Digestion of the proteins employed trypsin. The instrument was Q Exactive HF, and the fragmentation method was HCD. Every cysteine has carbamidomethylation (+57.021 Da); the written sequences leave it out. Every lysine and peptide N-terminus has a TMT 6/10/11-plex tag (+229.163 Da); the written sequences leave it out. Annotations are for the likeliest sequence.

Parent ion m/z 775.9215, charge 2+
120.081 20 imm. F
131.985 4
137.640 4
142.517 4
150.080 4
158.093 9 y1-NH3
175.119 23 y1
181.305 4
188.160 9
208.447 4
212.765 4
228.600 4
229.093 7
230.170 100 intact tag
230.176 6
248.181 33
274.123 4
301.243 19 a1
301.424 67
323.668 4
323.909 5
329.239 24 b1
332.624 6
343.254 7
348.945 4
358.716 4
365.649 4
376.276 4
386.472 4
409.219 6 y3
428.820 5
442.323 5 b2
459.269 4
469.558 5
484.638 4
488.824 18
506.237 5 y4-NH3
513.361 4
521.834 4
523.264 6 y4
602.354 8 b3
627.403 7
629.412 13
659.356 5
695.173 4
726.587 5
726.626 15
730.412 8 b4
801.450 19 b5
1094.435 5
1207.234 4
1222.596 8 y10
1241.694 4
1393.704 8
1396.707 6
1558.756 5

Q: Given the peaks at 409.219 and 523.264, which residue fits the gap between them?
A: The gap comes to 114.045. The residue that fits is asparagine (N), residue mass 114.043.

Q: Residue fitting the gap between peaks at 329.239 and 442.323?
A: That is a gap of 113.084, so it matches leucine or isoleucine (L/I) (residue mass 113.084).

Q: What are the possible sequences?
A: VLCQALNNFSR (very high, 99%)

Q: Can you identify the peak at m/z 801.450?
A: m/z 801.450 corresponds to b5, i.e. the first 5 residues (VLCQA), charge 1+.

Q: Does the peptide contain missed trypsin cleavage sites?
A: The peptide contains none.

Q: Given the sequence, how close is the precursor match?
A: The m/z calculates to 775.9192, so the error is +3.0 ppm.